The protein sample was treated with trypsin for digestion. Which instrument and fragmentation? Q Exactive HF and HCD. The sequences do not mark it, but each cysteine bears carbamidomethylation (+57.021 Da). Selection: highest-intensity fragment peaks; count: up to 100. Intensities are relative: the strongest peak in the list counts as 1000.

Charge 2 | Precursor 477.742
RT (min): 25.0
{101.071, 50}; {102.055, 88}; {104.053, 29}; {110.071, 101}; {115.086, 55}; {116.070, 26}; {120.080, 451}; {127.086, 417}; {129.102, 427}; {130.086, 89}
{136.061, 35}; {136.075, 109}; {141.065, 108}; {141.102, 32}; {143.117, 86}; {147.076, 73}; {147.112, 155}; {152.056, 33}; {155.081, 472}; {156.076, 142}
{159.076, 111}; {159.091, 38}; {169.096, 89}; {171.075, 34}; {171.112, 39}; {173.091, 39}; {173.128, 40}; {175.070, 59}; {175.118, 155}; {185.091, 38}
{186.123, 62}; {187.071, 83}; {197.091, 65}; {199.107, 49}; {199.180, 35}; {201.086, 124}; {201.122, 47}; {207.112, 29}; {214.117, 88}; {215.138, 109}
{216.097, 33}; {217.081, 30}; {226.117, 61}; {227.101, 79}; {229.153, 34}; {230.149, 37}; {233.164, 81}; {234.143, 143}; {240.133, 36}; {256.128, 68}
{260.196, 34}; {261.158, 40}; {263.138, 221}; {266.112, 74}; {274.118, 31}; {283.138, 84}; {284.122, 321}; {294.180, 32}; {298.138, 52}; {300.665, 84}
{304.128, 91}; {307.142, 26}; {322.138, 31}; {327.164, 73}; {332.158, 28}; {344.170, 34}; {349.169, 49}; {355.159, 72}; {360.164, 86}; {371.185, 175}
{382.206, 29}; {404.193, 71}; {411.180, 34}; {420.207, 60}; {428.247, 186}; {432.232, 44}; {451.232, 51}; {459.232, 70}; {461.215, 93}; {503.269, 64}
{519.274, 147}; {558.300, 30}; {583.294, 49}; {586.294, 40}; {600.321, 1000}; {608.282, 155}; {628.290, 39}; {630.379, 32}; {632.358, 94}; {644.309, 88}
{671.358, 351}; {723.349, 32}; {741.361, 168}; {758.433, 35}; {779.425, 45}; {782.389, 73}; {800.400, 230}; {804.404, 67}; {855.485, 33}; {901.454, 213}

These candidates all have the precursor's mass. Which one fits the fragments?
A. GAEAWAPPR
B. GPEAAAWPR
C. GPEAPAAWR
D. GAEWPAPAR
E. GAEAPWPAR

C, which is GPEAPAAWR.

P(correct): 0.99
Fragment assignments: {"175.118": "y1", "432.232": "y3", "503.269": "y4", "600.321": "y5", "300.665": "y5++", "671.358": "y6", "800.400": "y7", "155.081": "b2", "284.122": "b3", "355.159": "b4", "344.170": "y2-NH3", "583.294": "y5-NH3", "782.389": "y7-H2O", "266.112": "b3-H2O", "127.086": "a2", "256.128": "a3", "327.164": "a4", "240.133": "internal APA", "298.138": "internal PEA", "102.055": "Imm-E", "159.091": "Imm-W"}